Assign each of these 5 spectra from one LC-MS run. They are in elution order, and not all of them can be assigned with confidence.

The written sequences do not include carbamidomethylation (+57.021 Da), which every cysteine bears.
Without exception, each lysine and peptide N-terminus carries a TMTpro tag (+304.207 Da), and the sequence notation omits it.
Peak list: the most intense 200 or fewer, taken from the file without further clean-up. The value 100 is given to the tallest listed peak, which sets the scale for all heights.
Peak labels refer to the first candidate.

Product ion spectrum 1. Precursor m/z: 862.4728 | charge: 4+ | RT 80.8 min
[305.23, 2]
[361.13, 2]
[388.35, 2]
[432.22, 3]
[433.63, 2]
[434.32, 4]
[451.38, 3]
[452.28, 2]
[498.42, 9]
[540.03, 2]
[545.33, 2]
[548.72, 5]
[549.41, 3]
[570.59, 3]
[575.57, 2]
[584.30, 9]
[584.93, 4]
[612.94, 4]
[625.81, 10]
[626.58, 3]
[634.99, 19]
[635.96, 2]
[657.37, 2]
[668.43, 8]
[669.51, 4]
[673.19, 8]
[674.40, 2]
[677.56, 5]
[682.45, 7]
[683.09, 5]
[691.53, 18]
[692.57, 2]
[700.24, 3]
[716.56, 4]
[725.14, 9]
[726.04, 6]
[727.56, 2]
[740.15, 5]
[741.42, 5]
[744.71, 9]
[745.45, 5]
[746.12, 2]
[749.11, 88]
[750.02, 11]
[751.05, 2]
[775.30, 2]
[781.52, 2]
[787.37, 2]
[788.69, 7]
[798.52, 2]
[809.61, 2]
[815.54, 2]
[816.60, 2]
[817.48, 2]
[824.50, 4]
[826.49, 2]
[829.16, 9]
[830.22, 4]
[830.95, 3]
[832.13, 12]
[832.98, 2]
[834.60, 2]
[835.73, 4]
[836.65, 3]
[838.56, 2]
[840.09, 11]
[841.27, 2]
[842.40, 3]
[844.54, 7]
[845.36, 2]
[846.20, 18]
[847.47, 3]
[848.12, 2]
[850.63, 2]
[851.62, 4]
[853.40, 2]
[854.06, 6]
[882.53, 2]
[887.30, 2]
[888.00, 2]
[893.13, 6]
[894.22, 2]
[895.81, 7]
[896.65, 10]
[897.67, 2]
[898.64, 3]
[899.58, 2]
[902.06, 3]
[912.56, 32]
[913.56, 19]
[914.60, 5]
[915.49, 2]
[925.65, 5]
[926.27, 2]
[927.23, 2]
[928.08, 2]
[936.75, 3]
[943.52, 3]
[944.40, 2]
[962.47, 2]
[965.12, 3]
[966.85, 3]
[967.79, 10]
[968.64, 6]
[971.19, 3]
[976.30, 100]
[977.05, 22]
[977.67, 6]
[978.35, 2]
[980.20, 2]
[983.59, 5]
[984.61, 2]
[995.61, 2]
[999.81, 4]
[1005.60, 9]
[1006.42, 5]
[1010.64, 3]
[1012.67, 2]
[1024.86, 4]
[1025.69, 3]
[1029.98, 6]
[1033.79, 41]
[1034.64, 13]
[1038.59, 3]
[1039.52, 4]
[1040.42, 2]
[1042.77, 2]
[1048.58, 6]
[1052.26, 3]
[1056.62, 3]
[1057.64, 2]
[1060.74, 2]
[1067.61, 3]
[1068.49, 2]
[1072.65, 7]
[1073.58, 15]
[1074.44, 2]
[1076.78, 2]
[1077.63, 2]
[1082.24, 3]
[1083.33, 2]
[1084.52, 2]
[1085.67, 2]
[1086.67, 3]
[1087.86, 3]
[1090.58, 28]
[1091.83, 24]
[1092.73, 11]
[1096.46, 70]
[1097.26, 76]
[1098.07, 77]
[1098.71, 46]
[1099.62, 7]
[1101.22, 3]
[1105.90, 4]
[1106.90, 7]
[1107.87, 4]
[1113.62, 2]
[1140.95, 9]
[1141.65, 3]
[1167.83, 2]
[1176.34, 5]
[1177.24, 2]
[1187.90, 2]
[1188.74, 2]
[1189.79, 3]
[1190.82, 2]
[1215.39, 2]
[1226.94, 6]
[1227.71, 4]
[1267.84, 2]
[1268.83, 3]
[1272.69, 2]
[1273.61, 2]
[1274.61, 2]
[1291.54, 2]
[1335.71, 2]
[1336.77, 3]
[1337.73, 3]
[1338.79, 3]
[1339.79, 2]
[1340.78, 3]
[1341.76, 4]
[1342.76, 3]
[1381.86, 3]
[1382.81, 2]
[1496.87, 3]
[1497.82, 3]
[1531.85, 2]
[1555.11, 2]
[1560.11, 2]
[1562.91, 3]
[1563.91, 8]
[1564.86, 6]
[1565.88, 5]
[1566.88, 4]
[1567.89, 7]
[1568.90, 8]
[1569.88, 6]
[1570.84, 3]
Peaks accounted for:
* 432.22 = y3 +AWR
* 545.33 = y4 +L
* 912.56 = y8
* 832.13 = y13^2+
* 976.30 = y15^2+ +CQ
* 1033.79 = y16^2+ +N[Deamidated]
* 1140.95 = y18^2+ +TL
* 1005.60 = y22^3+
* 434.32 = b1 +E
* 498.42 = b3^2+ +KE
* 1096.46 = b4 +T
* 584.30 = b5^2+ +A
* 1268.83 = b6 +T
* 634.99 = b6^2+
* 1381.86 = b7 +L
* 691.53 = b7^2+
* 1496.87 = b8 +N[Deamidated]
* 749.11 = b8^2+
* 829.16 = b9^2+ +C
* 846.20 = b15^3+
* 1091.83 = b22^3+
* 673.19 = y9^2+ or y5
* 744.71 = y6 or y11^2+
* 967.79 = a3 or y15-17^2+
* 913.56 = y8 isotope
* 1382.81 = b7 isotope
* 1497.82 = b8 isotope
Peptide matches:
1. EKETATLN[Deamidated]CQSSGSKPAAQLAWR (95%)
Mods: deamidation on N8 | Molecular formula: C130[13C]21H247N35[15N]6O47S | Share of listed intensity explained: 38% | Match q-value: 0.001

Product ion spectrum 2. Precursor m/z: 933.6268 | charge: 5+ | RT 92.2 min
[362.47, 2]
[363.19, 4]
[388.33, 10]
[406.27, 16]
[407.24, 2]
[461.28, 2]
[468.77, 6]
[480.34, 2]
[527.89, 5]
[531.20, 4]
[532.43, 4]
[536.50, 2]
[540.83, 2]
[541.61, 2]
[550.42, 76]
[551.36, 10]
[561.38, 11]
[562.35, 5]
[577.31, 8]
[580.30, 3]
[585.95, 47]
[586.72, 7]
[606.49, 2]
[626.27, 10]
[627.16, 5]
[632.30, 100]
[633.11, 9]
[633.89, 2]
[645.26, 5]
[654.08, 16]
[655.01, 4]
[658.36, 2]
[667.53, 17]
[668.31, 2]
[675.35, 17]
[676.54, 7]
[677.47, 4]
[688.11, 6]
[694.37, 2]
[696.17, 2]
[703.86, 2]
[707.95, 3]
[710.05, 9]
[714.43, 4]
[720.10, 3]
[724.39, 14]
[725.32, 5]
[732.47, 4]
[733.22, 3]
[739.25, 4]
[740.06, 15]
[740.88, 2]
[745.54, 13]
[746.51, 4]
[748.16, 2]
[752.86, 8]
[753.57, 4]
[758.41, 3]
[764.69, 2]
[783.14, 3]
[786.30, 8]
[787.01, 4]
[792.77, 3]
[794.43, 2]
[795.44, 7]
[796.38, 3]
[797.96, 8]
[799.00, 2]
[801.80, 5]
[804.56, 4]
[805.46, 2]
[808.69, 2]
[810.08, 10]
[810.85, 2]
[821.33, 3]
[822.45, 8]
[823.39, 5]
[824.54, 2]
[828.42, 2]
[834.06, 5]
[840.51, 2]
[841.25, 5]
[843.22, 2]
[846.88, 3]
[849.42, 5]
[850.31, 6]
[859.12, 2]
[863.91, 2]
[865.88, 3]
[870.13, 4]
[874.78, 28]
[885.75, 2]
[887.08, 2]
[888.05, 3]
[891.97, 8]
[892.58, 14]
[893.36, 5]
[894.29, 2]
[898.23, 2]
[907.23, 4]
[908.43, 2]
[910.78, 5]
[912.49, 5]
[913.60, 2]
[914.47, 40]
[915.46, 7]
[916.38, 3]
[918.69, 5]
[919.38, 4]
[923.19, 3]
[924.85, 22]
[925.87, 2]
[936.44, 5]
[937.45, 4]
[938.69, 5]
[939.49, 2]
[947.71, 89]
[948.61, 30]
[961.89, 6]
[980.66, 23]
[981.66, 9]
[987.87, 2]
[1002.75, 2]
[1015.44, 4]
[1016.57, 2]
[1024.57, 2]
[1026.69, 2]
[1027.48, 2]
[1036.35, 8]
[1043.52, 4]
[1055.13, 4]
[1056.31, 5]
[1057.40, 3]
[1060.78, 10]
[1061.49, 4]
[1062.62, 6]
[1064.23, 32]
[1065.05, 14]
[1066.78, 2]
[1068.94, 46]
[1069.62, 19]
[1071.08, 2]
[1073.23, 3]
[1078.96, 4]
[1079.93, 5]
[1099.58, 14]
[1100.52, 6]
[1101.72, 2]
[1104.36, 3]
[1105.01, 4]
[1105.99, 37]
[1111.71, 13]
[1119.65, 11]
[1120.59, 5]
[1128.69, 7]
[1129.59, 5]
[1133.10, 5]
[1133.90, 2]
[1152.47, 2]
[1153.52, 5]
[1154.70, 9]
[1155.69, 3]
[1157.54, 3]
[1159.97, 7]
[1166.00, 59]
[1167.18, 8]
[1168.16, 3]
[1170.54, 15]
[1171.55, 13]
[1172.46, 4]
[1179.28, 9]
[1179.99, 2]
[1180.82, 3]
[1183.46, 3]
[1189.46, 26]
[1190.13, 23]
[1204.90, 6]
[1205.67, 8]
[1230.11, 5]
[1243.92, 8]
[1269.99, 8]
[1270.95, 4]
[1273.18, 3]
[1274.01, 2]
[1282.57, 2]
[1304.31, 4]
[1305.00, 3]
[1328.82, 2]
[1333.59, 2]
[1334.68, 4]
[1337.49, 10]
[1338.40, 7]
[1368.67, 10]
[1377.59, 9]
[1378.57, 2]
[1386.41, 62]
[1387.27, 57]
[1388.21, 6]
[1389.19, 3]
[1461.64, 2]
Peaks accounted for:
* 580.30 = y2 +EK
* 745.54 = y9^2+
* 810.08 = y10^2+ +E
* 980.66 = y13^2+ +PDE
* 1064.23 = y14^2+ +S[Phospho]
* 752.86 = y15^3+ +E
* 1179.28 = y16^2+ +T
* 1337.49 = y19^2+ +EST
* 1386.41 = y20^2+ +P
* 1068.94 = y21^3+ +K
* 1166.00 = y23^3+ +YQ
* 1189.46 = y24^3+ +A
* 406.27 = b1 +T
* 675.35 = b4 +PGD
* 822.45 = b5 +F
* 936.44 = b6 +N
* 1099.58 = b7 +Y
* 550.42 = b7^2+
* 1170.54 = b8 +A
* 585.95 = b8^2+
* 667.53 = b9^2+ +Y
* 1461.64 = b10 +Q
* 947.71 = b11^2+ +K
* 1060.78 = b13^2+ +PE
* 1154.70 = b15^2+ +ST
* 914.47 = precursor-98^5+
* 407.24 = b1 isotope
* 676.54 = b4 isotope
* 823.39 = b5 isotope
* 1100.52 = b7 isotope
* 1171.55 = b8 isotope
Peptide matches:
1. TPGDFNYAYQKPESTTES[Phospho]PDEEDYDYESHEK (75%)
2. TPGDFNYAYQKPES[Phospho]TTESPDEEDYDYESHEK (5%)
Localization is not certain.

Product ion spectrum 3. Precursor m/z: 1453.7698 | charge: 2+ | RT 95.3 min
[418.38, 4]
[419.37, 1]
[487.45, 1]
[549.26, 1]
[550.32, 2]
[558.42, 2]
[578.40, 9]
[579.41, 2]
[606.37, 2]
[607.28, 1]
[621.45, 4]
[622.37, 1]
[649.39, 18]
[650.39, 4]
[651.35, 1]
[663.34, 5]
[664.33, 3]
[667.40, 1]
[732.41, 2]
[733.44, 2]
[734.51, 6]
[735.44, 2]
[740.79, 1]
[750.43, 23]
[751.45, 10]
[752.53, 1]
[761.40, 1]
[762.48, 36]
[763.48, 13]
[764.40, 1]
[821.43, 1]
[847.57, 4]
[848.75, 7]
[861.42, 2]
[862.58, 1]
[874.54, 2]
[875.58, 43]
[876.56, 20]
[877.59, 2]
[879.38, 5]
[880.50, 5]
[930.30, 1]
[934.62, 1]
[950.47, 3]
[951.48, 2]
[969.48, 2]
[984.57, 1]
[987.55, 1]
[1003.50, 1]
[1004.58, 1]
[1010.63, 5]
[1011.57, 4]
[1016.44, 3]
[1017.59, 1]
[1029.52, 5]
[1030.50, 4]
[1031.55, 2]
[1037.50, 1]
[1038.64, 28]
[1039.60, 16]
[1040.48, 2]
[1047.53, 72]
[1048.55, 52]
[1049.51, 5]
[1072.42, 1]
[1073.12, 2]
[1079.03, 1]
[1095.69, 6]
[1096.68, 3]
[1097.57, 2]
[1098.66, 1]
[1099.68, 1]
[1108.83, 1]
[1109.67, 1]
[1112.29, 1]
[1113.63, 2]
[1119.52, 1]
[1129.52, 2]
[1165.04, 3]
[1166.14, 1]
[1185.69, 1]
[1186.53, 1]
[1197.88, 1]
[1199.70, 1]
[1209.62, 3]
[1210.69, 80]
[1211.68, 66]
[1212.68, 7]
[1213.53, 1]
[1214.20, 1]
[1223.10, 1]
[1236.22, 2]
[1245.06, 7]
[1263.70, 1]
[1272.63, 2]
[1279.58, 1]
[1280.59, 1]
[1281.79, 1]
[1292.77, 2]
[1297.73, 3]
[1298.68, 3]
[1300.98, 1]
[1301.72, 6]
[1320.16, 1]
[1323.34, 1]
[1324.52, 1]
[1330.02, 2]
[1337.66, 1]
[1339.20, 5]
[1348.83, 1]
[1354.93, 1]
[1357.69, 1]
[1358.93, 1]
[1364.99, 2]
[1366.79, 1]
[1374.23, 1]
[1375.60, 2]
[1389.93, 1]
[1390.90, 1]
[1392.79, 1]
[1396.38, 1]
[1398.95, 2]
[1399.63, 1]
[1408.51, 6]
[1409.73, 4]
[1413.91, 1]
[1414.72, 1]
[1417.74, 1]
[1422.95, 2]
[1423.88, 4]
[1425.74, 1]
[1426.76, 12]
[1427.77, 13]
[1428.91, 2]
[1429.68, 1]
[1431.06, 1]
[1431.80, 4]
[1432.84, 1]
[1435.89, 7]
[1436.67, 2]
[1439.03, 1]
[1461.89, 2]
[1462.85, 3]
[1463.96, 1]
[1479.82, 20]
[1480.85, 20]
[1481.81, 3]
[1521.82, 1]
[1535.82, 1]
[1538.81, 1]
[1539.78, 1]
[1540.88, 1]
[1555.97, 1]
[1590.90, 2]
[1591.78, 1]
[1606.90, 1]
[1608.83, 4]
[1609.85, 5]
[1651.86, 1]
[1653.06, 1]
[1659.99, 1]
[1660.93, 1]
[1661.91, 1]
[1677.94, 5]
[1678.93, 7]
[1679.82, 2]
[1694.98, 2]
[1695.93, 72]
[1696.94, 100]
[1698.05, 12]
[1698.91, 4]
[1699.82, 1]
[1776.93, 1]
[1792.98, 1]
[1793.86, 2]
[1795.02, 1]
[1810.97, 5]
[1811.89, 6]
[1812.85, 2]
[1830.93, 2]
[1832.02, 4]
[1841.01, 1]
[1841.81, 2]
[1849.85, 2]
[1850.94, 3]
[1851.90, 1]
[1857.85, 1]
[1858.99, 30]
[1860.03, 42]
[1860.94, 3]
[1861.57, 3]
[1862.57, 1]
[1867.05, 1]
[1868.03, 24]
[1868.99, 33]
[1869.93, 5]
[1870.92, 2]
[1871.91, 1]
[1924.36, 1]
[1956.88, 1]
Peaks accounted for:
* 606.37 = y6
* 663.34 = y7 +G
* 750.43 = y8 +S
* 879.38 = y9 +E
* 950.47 = y10 +A
* 1047.53 = y11 +P
* 1479.82 = y12 +K
* 1608.83 = y13 +E
* 1695.93 = y14 +S
* 1810.97 = y15 +D
* 1868.03 = y16 +G
* 418.38 = b1 +L
* 578.40 = b2 +C
* 649.39 = b3 +A
* 762.48 = b4 +L
* 875.58 = b5 +L
* 1038.64 = b6 +Y
* 1095.69 = b7 +G
* 1210.69 = b8 +D
* 1297.73 = b9 +S
* 1426.76 = b10 +E
* 1858.99 = b11 +K
* 732.41 = y8-18
* 861.42 = y9-18
* 1029.52 = y11-18
* 1462.85 = y12-17
* 1677.94 = y14-18
* 1678.93 = y14-17
* 1850.94 = y16-17
* 550.32 = a2
* 621.45 = a3
* 734.51 = a4
* 847.57 = a5
* 1010.63 = a6
* 419.37 = b1 isotope
* 579.41 = b2 isotope
* 607.28 = y6 isotope
* 650.39 = b3 isotope
* 751.45 = y8 isotope
* 763.48 = b4 isotope
* 862.58 = y9-18 isotope
* 876.56 = b5 isotope
* 951.48 = y10 isotope
* 1039.60 = b6 isotope
* 1048.55 = y11 isotope
* 1096.68 = b7 isotope
* 1211.68 = b8 isotope
* 1298.68 = b9 isotope
* 1427.77 = b10 isotope
* 1463.96 = y12-17 isotope
* 1480.85 = y12 isotope
* 1609.85 = y13 isotope
* 1679.82 = y14-17 isotope
* 1811.89 = y15 isotope
* 1851.90 = y16-17 isotope
* 1860.03 = b11 isotope
* 1868.99 = y16 isotope
Peptide matches:
1. LCALLYGDSEKPAESGGSVTSR via the M+1 peak (99%)
Mods: only the fixed ones | Molecular formula: C112[13C]14H207N29[15N]4O42S | Share of listed intensity explained: 71% | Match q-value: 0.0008

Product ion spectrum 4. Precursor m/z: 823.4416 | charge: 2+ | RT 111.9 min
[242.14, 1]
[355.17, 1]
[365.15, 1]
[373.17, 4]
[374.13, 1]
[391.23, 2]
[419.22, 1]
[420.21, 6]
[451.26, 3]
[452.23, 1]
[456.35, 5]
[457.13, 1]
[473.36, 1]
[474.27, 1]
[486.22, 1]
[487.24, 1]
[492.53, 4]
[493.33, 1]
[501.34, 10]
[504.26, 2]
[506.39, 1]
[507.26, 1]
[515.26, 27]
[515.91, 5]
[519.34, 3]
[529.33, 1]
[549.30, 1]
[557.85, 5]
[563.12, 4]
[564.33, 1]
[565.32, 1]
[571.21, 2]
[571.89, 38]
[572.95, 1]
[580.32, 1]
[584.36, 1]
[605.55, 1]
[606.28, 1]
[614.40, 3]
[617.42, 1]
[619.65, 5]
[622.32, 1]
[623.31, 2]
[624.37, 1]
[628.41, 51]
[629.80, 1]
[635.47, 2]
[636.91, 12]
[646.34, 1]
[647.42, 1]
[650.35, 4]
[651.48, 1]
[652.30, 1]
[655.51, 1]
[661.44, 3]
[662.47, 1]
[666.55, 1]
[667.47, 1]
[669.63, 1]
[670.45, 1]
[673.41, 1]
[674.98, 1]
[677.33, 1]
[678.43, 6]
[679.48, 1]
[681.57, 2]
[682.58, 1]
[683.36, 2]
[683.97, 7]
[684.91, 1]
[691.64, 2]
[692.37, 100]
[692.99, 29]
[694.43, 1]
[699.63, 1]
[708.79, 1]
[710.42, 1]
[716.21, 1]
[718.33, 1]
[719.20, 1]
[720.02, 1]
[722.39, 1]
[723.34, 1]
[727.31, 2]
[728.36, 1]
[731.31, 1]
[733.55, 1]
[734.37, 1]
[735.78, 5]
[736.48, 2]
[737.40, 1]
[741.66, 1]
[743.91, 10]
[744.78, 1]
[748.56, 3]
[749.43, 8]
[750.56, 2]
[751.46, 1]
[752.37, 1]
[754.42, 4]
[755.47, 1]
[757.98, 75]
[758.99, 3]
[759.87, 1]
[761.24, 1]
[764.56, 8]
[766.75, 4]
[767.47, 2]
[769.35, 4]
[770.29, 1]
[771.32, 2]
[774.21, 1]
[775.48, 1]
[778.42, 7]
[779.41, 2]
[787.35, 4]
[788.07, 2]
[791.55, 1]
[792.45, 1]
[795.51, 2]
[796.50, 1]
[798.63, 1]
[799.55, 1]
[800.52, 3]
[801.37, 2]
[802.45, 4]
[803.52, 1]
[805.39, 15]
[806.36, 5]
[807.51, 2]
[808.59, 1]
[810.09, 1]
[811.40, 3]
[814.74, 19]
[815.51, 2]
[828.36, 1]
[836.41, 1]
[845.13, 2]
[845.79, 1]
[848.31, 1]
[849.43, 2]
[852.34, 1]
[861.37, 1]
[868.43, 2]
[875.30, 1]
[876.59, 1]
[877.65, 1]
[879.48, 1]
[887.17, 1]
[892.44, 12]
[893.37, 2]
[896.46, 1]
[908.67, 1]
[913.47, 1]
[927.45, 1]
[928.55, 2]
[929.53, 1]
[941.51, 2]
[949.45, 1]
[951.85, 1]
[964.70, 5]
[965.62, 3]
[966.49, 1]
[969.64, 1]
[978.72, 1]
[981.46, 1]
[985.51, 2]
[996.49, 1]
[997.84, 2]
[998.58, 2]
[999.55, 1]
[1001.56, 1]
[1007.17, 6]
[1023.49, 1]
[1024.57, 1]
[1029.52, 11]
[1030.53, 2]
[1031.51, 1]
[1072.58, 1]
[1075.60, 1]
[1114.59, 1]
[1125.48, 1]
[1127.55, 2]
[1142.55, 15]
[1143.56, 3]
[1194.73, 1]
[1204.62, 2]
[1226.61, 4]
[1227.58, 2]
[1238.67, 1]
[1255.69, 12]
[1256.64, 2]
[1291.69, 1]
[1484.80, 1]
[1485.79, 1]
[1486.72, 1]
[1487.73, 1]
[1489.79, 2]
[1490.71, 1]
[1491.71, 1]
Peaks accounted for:
* 754.42 = y6
* 868.43 = y7 +N
* 1226.61 = y10 +VMQ
* 420.21 = b1 +D
* 519.34 = b2 +V
* 650.35 = b3 +M
* 778.42 = b4 +Q
* 892.44 = b5 +N
* 1029.52 = b6 +H
* 515.26 = b6^2+
* 1142.55 = b7 +L
* 571.89 = b7^2+
* 1255.69 = b8 +L
* 628.41 = b8^2+
* 692.37 = b9^2+ +Q
* 757.98 = b10^2+ +M
* 373.17 = y3-18
* 736.48 = y6-18
* 501.34 = b2-18
* 814.74 = precursor-18^2+
* 374.13 = y3-18 isotope
* 651.48 = b3 isotope
* 737.40 = y6-18 isotope
* 755.47 = y6 isotope
* 779.41 = b4 isotope
* 893.37 = b5 isotope
* 1030.53 = b6 isotope
* 1143.56 = b7 isotope
* 1227.58 = y10 isotope
* 1256.64 = b8 isotope
Peptide matches:
1. DVMQNHLLQML (99%)
Mods: only the fixed ones | Molecular formula: C65[13C]7H121N17[15N]2O20S2 | Share of listed intensity explained: 55% | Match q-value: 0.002 | Cleavage: one end was not made by the enzyme

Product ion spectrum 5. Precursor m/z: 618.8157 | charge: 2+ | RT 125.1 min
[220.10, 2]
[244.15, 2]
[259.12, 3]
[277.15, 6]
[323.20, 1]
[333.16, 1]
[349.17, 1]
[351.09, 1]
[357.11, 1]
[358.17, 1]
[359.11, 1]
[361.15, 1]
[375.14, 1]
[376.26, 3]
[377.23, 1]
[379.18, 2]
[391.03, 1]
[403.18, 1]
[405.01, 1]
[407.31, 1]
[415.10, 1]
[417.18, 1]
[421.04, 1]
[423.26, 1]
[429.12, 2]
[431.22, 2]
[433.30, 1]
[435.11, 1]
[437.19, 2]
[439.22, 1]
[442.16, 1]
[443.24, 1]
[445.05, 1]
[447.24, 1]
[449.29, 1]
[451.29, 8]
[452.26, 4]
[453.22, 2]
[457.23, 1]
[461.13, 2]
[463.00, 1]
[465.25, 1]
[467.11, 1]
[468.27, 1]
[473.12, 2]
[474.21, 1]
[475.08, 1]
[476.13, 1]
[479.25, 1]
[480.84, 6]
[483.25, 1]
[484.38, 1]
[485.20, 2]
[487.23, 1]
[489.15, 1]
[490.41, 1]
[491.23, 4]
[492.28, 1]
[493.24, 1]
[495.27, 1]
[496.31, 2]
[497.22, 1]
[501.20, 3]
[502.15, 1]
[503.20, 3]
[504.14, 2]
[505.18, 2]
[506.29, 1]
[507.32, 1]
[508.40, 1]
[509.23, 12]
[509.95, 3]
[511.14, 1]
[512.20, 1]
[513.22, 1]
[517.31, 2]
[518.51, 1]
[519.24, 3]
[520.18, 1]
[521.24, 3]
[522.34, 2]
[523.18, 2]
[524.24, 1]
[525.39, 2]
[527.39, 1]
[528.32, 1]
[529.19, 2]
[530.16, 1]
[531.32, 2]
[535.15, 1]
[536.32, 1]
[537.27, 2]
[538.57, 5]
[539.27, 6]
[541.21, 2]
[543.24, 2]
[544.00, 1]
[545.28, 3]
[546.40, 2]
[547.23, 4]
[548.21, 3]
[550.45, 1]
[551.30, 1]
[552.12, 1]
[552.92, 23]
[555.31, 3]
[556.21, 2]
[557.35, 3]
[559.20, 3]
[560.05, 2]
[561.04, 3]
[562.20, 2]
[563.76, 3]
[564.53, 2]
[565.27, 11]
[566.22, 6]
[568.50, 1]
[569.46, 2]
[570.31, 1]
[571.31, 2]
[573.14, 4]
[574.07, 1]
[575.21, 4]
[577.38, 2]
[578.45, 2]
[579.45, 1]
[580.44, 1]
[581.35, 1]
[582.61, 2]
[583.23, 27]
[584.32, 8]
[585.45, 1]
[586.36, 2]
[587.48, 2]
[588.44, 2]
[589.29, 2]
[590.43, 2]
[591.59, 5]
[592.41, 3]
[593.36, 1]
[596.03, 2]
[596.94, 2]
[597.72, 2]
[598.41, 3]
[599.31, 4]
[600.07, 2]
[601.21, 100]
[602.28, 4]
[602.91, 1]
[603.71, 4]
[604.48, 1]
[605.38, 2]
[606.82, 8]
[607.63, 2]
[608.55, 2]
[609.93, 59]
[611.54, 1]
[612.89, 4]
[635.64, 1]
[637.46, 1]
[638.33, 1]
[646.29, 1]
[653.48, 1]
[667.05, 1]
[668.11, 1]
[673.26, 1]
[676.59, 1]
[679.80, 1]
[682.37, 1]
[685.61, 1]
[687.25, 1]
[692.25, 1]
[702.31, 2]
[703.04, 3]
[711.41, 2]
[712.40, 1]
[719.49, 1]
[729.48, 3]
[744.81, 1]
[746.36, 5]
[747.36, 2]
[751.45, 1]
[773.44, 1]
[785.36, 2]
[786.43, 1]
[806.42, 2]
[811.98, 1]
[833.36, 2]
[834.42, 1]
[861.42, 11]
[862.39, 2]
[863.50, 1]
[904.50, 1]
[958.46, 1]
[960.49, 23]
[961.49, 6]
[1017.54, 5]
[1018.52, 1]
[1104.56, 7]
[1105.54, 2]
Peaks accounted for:
* 277.15 = y3 +GSN
* 376.26 = y4 +V
* 491.23 = y5 +D
* 599.31 = b2 +FF
* 746.36 = b3 +F
* 861.42 = b4 +D
* 960.49 = b5 +V
* 1017.54 = b6 +G
* 1104.56 = b7 +S
* 259.12 = y3-18
* 571.31 = a2
* 609.93 = precursor-18^2+
* 377.23 = y4 isotope
* 492.28 = y5 isotope
* 747.36 = b3 isotope
* 862.39 = b4 isotope
* 961.49 = b5 isotope
* 1018.52 = b6 isotope
* 1105.54 = b7 isotope
Peptide matches:
1. FFFDVGSN (99%)
Mods: only the fixed ones | Molecular formula: C53[13C]7H82N10[15N]2O16 | Share of listed intensity explained: 23% | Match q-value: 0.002 | Cleavage: one end was not made by the enzyme

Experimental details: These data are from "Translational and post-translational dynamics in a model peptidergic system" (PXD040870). Species of origin: Rattus norvegicus. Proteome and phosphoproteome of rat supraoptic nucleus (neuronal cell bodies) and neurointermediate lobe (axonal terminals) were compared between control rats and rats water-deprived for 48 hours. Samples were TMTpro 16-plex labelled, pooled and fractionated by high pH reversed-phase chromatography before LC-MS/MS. Tissue lysed, trypsin digested, TMTpro 16-plex labelled and pooled; high pH reversed-phase fractionation (20 fractions) or TiO2/FeNTA phosphopeptide enrichment; nano-LC Orbitrap Fusion Lumos, SPS-MS3. Conditions of this sample: strain: Sprague Dawley; material: supraoptic nucleus (neuronal cell bodies); group: treatments mixed within TMT plex: control and 48 h water deprivation; fraction: 13. Digestion of the proteins employed trypsin. Which instrument and fragmentation? Orbitrap Fusion Lumos and CID. Fragment m/z values are accurate only to about 0.5.